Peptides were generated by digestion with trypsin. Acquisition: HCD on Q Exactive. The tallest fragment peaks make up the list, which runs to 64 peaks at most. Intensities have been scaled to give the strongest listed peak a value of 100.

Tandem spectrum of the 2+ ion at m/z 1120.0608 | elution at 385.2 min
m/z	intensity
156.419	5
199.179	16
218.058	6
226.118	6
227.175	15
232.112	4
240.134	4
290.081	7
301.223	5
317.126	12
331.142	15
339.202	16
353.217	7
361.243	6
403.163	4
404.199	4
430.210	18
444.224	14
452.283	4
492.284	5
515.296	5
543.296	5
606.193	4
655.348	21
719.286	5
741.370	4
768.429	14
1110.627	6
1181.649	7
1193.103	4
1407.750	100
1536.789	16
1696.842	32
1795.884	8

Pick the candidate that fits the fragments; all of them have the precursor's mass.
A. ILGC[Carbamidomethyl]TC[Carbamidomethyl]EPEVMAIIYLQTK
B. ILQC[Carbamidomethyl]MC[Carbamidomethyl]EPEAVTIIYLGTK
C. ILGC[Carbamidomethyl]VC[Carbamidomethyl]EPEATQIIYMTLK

ILGC[Carbamidomethyl]VC[Carbamidomethyl]EPEATQIIYMTLK, choice C. The matched b and y ions number 3 for A, 1 for B and 13 for C.

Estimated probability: 99%
Explained peaks: a2 at 199.18; internal GC[Carbamidomethyl] at 218.06; b2 at 227.18; internal C[Carbamidomethyl]E at 290.08; internal GC[Carbamidomethyl]V at 317.13; internal LGC[Carbamidomethyl] at 331.14; y3 at 361.24; internal LGC[Carbamidomethyl]V at 430.21; b4 at 444.22; y4 at 492.28; a5 at 515.30; b5 at 543.30; y5 at 655.35; y6 at 768.43; y9 at 1110.63; y10 at 1181.65; y12 at 1407.75; y13 at 1536.79; y14 at 1696.84; y15 at 1795.88